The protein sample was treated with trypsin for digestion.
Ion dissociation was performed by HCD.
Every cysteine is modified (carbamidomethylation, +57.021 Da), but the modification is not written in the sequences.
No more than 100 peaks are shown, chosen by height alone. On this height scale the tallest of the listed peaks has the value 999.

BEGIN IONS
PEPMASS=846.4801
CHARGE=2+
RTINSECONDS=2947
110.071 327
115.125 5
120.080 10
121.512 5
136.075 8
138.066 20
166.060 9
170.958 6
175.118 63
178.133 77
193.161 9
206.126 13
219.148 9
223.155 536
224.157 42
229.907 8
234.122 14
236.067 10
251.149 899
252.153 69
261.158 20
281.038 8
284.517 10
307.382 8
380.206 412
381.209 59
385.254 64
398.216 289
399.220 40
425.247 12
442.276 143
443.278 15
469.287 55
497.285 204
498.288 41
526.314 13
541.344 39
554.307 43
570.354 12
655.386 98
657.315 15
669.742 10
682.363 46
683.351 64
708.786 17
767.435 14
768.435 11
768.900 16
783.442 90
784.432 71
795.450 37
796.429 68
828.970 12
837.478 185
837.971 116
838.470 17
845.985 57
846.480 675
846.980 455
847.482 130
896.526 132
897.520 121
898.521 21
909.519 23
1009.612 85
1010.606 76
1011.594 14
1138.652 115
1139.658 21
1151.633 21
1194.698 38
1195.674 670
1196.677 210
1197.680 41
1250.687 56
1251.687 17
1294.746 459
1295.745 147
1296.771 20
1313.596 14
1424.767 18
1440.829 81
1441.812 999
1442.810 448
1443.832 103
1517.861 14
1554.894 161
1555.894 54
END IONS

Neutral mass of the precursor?
First m/z − 1.00728, then × 2: 1690.946 Da.

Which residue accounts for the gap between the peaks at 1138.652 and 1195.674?
The residue matching the gap of 57.022 is glycine (G), residue mass 57.021.

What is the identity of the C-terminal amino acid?
Residue: arginine (R).

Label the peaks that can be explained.
175.118 (y1), 385.254 (y3), 442.276 (y4), 541.344 (y5), 655.386 (y6), 783.442 (y7), 896.526 (y8), 1009.612 (y9), 1138.652 (y10), 1195.674 (y11), 1294.746 (y12), 1441.812 (y13), 1554.894 (y14), 251.149 (b2), 398.216 (b3), 497.285 (b4), 554.307 (b5), 683.351 (b6), 796.429 (b7), 909.519 (b8), 1250.687 (b11), 425.247 (y4-NH3), 380.206 (b3-H2O), 223.155 (a2), 469.287 (a4), 526.314 (a5), 768.435 (a7), 837.478 (prec-H2O^2), 846.480 (prec^2), 261.158 (LF internal), 399.220 (VGQ(deam)L internal), 110.071 (imm H), 120.080 (imm F), 224.157 (a2 isotope), 252.153 (b2 isotope), 381.209 (b3-H2O isotope), 443.278 (y4 isotope), 498.288 (b4 isotope), 846.980 (prec^2 isotope), 847.482 (prec^2 2nd isotope), 1139.658 (y10 isotope), 1196.677 (y11 isotope), 1197.680 (y11 2nd isotope), 1251.687 (b11 isotope), 1295.745 (y12 isotope), 1442.810 (y13 isotope), 1555.894 (y14 isotope)

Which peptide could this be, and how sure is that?
HLFVGQ(deam)LIQNVGPIR (prob. 99%)

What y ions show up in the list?
y1, y3, y4, y5, y6, y7, y8, y9, y10, y11, y12, y13 and y14.

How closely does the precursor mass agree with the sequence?
The m/z calculates to 846.4832, so the error is -3.7 ppm.